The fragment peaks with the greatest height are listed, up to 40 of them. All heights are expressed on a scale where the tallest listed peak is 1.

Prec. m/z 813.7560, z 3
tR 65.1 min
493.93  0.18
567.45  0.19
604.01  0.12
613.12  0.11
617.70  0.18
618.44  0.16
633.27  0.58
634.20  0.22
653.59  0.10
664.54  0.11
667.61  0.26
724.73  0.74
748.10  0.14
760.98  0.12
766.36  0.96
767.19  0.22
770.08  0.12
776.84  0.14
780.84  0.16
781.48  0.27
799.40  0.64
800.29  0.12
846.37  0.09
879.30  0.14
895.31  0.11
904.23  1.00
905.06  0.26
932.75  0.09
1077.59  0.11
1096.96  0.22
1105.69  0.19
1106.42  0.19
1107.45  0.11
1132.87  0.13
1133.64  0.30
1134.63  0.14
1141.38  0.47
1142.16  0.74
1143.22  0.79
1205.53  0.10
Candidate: [TMT6plex]-GVNK[TMT6plex]EFTVNIMDTC[Nethylmaleimide]ER
Confidence in the match: 99%
Monoisotopic mass: 2438.2340 Da | Error: +5.0 ppm | Intensity explained: 43% | Source protein: DnaJ homolog subfamily A member 3, mitochondrial (Dnaja3, Q99M87) | Species: Mus musculus | Measured neutral mass: 2438.246 Da
Peak labels: b5^2+ 493.93, b6^2+ 567.45, y4 633.27, y4 M+1 634.20, b8^2+ 667.61, b9^2+ 724.73, y5 748.10, b10^2+ 780.84, b11^2+ 846.37, y6 879.30, b12^2+ 904.23, a6 1105.69, y8 1106.42, y8 M+1 1107.45, b6 1133.64, b6 M+1 1134.63, y9 1205.53

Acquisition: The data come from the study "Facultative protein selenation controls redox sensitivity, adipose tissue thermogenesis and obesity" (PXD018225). The material is from Mus musculus. The digestion used trypsin. Run on LTQ Orbitrap Velos, fragmented with CID. Fragment masses are of low resolution, good to about 0.5 m/z.